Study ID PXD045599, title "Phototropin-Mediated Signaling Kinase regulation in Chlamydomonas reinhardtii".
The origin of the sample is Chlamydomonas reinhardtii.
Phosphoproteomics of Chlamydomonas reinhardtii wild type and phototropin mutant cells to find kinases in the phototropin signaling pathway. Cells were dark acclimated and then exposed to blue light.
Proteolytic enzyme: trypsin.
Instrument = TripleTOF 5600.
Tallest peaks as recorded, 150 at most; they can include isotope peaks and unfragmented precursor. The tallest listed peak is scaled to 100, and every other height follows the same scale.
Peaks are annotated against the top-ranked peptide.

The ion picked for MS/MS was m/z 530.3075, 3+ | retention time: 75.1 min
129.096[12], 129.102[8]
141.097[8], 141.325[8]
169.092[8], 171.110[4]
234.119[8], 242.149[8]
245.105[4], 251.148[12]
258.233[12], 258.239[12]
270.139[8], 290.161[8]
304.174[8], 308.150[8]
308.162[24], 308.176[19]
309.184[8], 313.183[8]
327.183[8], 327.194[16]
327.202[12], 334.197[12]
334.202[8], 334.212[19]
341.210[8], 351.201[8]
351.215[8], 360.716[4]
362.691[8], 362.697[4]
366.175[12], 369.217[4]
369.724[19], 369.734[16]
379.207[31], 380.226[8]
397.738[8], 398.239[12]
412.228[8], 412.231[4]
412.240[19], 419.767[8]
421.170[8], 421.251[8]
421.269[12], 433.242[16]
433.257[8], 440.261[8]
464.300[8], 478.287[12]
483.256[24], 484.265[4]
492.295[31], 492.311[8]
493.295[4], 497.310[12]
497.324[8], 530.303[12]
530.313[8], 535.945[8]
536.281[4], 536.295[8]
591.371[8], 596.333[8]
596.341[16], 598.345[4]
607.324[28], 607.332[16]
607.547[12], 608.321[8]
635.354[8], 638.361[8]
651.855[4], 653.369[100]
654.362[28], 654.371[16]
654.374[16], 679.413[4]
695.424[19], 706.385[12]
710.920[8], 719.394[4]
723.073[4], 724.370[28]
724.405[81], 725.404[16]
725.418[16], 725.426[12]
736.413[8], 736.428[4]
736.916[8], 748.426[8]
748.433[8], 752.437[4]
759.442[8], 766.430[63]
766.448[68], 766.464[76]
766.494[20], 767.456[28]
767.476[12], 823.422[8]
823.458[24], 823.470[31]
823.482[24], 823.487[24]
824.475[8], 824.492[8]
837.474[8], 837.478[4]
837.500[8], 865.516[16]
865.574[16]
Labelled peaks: 483.256 -> y4, 724.405 -> y7, 362.697 -> y7^2, 823.470 -> y8, 412.240 -> y8^2, 710.920 -> y14^2, 759.442 -> y15^2, 398.239 -> b4, 596.341 -> b6, 653.369 -> b7, 327.183 -> b7^2, 766.448 -> b8, 865.516 -> b9, 433.257 -> b9^2, 736.413 -> b15^2, 706.385 -> y7-18, 380.226 -> b4-18, 290.161 -> b6-17^2, 635.354 -> b7-18, 748.433 -> b8-18, 242.149 -> a3, 327.202 -> internal-PTK, 366.175 -> internal-HLD, 369.217 -> internal-PTGI, 379.207 -> internal-AGLH, 654.371 -> b7 isotope, 654.374 -> b7 isotope, 725.404 -> y7 isotope, 736.916 -> b15^2 isotope, 767.456 -> b8 isotope, 824.475 -> y8 isotope
Peptide: APTKPTGIVAGLHLDV 0.99
PTMs: none
Monoisotopic mass: 1587.8984 Da
Intensity explained: 37%
Bond coverage: 9 of 15
Protein: Uncharacterized protein (CHLRE_01g002500v5, A0A2K3E4T1)
Position in protein: 228-243
Residues whose order the peaks leave open: T3-K4, P5-T6, A10-L12, H13-D15